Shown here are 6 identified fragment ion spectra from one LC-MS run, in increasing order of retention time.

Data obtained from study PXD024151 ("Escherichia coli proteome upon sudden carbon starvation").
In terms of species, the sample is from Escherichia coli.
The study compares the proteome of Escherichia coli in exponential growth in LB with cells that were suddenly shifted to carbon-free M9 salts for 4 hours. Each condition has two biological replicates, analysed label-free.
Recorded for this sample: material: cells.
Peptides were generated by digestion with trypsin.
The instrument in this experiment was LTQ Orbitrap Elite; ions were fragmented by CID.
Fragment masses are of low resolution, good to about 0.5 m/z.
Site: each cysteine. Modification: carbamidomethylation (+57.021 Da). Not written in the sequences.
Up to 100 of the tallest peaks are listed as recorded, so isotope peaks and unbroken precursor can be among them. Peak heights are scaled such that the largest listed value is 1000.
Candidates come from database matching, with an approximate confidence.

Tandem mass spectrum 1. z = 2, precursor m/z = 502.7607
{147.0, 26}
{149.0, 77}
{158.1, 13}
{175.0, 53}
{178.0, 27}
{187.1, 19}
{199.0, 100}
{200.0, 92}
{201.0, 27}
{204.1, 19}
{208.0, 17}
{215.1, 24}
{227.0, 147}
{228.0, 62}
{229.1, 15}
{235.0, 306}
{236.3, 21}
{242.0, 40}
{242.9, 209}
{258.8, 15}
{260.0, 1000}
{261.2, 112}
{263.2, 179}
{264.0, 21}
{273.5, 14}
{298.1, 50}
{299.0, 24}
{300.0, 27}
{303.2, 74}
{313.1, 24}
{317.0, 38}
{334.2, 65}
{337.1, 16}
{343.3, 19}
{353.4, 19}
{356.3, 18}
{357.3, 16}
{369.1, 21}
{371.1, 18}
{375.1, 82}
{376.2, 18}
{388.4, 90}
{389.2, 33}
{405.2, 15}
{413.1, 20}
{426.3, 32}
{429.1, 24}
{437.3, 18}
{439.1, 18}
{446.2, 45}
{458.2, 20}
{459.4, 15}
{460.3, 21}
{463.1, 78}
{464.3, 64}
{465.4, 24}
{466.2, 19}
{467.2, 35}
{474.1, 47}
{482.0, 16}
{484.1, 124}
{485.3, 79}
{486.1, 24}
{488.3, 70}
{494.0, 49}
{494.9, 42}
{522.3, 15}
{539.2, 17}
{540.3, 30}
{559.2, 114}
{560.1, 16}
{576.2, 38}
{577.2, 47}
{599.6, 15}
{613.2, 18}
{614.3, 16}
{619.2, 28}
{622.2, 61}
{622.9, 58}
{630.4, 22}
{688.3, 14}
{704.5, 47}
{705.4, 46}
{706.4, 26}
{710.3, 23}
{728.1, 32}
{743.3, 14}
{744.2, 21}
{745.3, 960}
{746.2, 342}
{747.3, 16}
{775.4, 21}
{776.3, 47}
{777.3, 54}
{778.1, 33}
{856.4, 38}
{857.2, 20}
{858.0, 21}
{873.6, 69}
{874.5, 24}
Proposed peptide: MQGEAIDIK [0.99]
Intensity explained: 38% | Backbone bonds with an ion: 5 of 8 | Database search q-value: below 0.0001 | Source protein: Dual-specificity RNA methyltransferase RlmN (rlmN, Q8XAA4) | Location: 374-382
Ion assignments: 260.0: b2, 745.3: y7 or b7, 242.9: b2-NH3, 559.2: y5, 375.1: y3, 317.0: b3, 300.0: b3-NH3, 147.0: y1, 429.1: b4-NH3, 376.2: y3 13C, 560.1: y5 13C

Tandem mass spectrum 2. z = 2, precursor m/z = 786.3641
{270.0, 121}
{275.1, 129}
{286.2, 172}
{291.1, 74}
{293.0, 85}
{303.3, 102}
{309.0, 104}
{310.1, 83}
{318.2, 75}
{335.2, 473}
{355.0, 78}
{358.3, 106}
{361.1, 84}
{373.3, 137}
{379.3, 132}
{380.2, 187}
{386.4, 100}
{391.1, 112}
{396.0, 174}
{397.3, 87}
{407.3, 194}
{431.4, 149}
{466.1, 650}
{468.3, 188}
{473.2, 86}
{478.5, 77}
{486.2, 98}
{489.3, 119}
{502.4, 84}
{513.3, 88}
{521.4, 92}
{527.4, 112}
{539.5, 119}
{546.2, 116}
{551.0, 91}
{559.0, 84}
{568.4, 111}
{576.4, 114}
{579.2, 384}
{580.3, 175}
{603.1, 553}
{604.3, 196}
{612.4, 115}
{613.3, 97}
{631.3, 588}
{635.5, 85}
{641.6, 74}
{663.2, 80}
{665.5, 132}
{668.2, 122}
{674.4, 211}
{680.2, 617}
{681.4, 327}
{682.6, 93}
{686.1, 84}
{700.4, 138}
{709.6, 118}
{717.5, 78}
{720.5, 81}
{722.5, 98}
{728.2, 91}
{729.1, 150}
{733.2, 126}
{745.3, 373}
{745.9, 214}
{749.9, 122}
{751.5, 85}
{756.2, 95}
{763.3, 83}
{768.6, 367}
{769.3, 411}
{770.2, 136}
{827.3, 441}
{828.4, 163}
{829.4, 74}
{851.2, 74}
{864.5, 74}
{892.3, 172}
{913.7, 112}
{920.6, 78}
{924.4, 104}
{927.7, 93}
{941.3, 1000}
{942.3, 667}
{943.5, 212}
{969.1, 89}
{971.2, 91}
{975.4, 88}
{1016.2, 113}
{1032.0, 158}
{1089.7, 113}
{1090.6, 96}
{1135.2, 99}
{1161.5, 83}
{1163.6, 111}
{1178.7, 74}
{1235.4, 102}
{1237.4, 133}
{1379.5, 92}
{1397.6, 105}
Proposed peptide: [Gln->pyro-Glu]-QLPDGHNFTLMCR [0.99]
Intensity explained: 41% | Backbone bonds with an ion: 9 of 12 | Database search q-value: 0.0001 | Source protein: Uncharacterized protein YciO (yciO, P0AFR4) | Location: 58-70
Ion assignments: 941.3: y7, 942.3: y7 13C, 466.1: y3, 680.2: y5, 631.3: b6, 335.2: y2, 827.3: y6, 579.2: y4, 745.3: b7, 681.4: y5 13C, 674.4: y11++, 580.3: y4 13C, 892.3: b8, 828.4: y6 13C, 1237.4: b11, 568.4: y9++, 1397.6: b12, 1379.5: b12-H2O, 728.2: b7-NH3, 975.4: b9-H2O

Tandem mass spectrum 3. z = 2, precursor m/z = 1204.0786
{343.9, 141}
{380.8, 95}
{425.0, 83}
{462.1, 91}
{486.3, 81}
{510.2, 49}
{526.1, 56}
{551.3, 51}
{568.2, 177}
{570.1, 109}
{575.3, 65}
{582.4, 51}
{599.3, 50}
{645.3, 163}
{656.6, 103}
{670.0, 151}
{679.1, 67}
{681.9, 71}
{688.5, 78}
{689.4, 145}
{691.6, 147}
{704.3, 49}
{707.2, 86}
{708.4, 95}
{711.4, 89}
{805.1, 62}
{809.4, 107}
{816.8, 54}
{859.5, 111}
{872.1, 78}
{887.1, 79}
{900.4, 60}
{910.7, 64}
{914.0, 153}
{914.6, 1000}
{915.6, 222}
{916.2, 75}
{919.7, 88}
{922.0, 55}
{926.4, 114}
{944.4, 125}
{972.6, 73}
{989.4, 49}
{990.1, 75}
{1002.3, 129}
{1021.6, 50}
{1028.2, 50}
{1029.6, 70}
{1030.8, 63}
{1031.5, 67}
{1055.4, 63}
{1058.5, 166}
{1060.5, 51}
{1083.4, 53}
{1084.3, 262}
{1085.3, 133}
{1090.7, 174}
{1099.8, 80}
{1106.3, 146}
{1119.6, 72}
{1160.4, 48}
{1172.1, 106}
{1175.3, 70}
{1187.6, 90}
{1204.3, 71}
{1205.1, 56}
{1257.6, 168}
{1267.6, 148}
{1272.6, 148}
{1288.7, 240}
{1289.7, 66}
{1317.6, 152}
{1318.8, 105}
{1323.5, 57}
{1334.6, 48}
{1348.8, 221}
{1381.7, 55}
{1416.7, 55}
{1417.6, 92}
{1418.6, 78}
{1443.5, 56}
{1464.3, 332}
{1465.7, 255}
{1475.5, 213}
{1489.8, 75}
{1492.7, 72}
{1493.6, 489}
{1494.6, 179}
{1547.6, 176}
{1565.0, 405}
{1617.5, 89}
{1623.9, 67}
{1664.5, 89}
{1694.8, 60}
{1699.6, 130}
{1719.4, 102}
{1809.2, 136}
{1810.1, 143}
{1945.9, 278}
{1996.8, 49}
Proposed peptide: VSGGSYEYFEGM[Oxidation]GLPELISEVK [0.90]
Intensity explained: 27% | Backbone bonds with an ion: 8 of 21 | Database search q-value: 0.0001 | Source protein: Dipeptide-binding protein (dppA, P23847) | Location: 135-156
Ion assignments: 914.6: y8, 1493.6: b14, 1565.0: y14, 1945.9: b18, 1288.7: y12, 915.6: y8 13C, 1494.6: b14 13C, 462.1: y4, 688.5: y6, 1119.6: b10, 1289.7: y12 13C, 575.3: y5, 1323.5: b12, 551.3: b6

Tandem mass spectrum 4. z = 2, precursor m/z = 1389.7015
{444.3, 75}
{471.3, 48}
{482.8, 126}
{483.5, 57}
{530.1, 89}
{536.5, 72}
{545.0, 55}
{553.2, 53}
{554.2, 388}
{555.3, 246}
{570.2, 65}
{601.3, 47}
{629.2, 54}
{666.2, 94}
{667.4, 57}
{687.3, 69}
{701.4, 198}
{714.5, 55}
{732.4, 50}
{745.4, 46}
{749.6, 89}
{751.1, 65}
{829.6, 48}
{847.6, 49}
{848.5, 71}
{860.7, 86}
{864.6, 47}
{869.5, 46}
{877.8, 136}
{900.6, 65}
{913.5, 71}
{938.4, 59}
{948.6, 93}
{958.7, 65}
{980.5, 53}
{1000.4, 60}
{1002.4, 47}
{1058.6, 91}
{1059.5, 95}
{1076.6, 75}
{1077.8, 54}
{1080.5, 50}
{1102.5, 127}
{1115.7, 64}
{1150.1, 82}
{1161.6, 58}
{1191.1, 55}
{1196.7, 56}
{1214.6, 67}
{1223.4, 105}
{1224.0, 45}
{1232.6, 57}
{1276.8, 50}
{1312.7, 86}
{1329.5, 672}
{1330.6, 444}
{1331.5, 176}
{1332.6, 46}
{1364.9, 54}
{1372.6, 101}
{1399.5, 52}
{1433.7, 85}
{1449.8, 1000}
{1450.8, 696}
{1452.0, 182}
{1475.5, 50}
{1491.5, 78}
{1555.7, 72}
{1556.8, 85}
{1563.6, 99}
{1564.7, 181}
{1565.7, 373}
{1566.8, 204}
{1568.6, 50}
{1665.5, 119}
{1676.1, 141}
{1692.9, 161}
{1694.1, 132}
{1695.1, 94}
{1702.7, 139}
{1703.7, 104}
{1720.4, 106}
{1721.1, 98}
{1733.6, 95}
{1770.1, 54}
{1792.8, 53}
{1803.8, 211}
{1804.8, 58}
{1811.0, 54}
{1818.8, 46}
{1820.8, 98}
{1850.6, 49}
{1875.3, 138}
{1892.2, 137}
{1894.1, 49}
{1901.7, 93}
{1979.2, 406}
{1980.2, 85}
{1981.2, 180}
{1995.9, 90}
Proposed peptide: [Gln->pyro-Glu]-QLEEAFVSAQKDPEFQAQFNDLLK [0.90]
Intensity explained: 51% | Backbone bonds with an ion: 13 of 23 | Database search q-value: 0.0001 | Source protein: Tryptophan synthase beta chain (trpB, Q8X7B6) | Location: 27-50
Ion assignments: 1449.8: y12, 1450.8: y12 13C, 1329.5: b12, 1330.6: b12 13C, 1979.2: y17, 554.2: b5, 1803.8: y15-NH3, 701.4: b6, 1564.7: y13, 1692.9: y14, 1702.7: b15, 1892.2: y16, 1703.7: b15 13C, 1820.8: y15, 1059.5: y9-NH3, 1901.7: b17, 948.6: y8, 1058.6: a10 or y9-H2O, 749.6: y6, 1312.7: b12-NH3, 1556.8: b14 13C, 1980.2: y17 13C, 1076.6: y9, 1555.7: b14, 1214.6: b11, 1804.8: y15-NH3 13C, 1196.7: b11-H2O, 1077.8: y9 13C, 732.4: y6-NH3, 471.3: y4-NH3, 869.5: b8-H2O

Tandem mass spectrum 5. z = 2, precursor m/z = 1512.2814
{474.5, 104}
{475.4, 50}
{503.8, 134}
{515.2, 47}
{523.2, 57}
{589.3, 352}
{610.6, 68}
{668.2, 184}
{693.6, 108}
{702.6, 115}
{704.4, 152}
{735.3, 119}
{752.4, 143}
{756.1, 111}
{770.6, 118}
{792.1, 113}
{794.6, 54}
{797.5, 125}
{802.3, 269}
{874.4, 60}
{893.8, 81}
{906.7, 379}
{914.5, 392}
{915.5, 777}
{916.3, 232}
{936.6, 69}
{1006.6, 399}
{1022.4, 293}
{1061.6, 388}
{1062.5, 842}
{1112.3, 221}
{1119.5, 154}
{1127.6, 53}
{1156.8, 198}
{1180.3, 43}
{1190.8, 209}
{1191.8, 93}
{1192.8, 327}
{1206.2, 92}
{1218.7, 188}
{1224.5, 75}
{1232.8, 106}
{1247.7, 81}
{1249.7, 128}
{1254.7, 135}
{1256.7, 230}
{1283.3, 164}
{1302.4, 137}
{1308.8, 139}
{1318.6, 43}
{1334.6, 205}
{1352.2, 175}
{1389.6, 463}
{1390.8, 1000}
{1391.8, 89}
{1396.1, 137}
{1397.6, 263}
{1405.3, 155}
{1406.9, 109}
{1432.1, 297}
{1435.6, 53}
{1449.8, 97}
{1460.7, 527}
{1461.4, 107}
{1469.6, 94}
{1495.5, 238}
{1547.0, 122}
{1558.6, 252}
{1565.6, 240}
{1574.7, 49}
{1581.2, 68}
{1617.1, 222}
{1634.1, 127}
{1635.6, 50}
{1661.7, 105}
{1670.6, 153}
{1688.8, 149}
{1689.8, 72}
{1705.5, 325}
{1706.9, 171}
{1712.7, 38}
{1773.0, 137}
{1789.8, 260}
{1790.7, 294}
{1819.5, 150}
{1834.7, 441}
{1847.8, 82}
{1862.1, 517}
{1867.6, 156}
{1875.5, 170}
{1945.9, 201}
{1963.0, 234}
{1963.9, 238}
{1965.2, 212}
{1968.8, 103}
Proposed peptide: VIVSEAGASVYSASELAAQEFPDLDVSLR [0.90]
Intensity explained: 18% | Backbone bonds with an ion: 7 of 28 | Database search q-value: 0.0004 | Source protein: Protein YhgF (yhgF, P46837) | Location: 413-441
Ion assignments: 1460.7: y13, 1389.6: y12, 914.5: y8, 1061.6: y9, 589.3: y5, 1790.7: y16 13C, 1789.8: y16, 1963.9: b20 13C, 1963.0: b20, 1945.9: b20-NH3, 1318.6: y11

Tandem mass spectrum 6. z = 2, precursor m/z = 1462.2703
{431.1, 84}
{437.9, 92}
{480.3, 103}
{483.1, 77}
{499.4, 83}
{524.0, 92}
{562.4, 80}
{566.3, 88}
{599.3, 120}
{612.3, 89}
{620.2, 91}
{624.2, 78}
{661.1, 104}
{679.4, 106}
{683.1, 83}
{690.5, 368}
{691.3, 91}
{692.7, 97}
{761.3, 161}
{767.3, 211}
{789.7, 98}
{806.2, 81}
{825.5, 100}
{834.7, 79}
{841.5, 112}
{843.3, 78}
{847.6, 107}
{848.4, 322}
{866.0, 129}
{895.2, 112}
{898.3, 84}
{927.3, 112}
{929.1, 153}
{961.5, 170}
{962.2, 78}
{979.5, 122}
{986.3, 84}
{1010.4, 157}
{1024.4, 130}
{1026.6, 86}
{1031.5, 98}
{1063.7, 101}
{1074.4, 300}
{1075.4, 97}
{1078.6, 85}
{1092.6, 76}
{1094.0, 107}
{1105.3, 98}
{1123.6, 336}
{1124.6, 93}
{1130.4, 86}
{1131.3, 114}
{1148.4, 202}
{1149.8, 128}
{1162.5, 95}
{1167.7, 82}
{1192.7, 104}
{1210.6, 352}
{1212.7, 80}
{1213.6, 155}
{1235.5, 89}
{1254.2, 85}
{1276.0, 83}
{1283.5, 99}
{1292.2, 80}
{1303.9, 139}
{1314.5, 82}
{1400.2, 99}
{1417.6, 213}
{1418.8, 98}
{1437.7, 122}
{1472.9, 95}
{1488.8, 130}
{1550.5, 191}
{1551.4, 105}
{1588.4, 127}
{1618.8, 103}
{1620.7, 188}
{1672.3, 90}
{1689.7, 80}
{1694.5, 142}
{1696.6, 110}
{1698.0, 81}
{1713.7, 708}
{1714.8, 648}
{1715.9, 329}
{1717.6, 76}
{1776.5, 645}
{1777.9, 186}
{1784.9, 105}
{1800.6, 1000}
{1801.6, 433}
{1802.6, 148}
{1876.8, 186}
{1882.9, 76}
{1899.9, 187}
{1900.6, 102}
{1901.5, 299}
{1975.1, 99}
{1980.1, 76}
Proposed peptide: IIDALSPQGEVSPQANNDLLSAGMELLK [0.90]
Intensity explained: 41% | Backbone bonds with an ion: 12 of 27 | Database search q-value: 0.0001 | Source protein: Uncharacterized protein YidB (yidB, P09996) | Location: 100-127
Ion assignments: 1800.6: y17, 1713.7: y16, 1714.8: y16 13C, 1801.6: y17 13C, 690.5: y6, 1210.6: b12, 1123.6: b11, 848.4: y8, 1074.4: y10, 1417.6: y13, 1620.7: b16, 1899.9: y18, 961.5: y9, 761.3: y7, 1024.4: b10, 1488.8: y14, 895.2: b9, 1192.7: b12-H2O, 1075.4: y10 13C, 1124.6: b11 13C, 691.3: y6 13C, 1717.6: b17-NH3, 1882.9: y18-NH3